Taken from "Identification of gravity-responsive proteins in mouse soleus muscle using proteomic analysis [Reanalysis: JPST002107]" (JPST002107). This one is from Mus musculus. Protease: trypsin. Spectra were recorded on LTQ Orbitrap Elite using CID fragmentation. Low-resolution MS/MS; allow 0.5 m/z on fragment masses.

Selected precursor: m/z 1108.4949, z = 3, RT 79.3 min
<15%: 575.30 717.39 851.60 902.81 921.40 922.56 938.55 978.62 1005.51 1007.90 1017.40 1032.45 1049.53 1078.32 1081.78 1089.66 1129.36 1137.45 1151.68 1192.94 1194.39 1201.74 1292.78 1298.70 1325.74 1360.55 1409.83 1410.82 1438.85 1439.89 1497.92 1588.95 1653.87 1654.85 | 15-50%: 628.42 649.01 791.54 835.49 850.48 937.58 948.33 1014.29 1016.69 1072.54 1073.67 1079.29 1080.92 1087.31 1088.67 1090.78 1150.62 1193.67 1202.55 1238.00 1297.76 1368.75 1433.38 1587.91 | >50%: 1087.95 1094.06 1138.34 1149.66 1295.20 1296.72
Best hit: EAEEEFWQNQHPQ(deam)PYIFPDSPGGTSFER
P(correct): 35%
Lower-ranked matches: EAEEEFWQN(deam)QHPQPYIFPDSPGGTSFER, 25%; EAEEEFWQNQ(deam)HPQPYIFPDSPGGTSFER, 25%
Same sequence; the site is what is uncertain.
Source protein: NADH dehydrogenase [ubiquinone] 1 beta subcomplex subunit 9 (Ndufb9, Q9CQJ8)
Location: 66-93
Precursor neutral mass: 3322.463 Da
Peak identities (best match): 649.01 = y(12)²⁺; 717.39 = b(6)-H2O; 835.49 = y(15)²⁺; 850.48 = y(8); 851.60 = y(8) M+1; 921.40 = b(7); 937.58 = y(9); 938.55 = y(9) M+1; 1014.29 = b(16)²⁺; 1017.40 = y(18)²⁺; 1032.45 = b(8)-NH3; 1049.53 = b(8); 1079.29 = b(17)-H2O²⁺; 1087.95 = b(17)²⁺; 1138.34 = y(20)²⁺; 1149.66 = y(11); 1150.62 = y(11) M+1; 1194.39 = b(19)²⁺; 1202.55 = y(21)²⁺; 1238.00 = b(20)²⁺; 1295.20 = y(22)²⁺; 1296.72 = y(12); 1297.76 = y(12) M+1; 1368.75 = y(23)²⁺; 1409.83 = y(13); 1410.82 = y(13) M+1; 1433.38 = y(24)²⁺; 1497.92 = y(25)²⁺